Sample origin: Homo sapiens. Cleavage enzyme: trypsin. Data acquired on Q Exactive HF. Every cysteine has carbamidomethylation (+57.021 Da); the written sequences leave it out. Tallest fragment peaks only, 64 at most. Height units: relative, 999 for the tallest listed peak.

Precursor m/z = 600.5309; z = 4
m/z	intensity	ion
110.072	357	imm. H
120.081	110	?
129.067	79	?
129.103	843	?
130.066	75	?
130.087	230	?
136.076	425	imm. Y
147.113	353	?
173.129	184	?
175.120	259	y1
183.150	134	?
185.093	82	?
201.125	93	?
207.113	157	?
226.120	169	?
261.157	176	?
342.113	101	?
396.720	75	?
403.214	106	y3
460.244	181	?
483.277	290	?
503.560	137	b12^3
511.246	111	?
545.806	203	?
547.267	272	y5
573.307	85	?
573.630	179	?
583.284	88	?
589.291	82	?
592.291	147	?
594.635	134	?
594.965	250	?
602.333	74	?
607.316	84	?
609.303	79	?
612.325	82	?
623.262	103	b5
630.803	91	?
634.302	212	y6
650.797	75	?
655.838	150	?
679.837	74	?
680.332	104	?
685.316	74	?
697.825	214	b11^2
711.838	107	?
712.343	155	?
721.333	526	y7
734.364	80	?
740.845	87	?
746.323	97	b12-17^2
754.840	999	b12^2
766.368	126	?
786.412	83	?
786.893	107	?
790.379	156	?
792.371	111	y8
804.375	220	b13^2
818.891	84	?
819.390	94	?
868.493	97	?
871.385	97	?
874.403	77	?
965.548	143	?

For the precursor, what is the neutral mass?
Take the m/z, subtract 1.00728, multiply what remains by 4, and you get 2398.094 Da.

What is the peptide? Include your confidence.
[-17.0265]-QPHNYYSHRVENVASSSGPMR (near certain, 99%)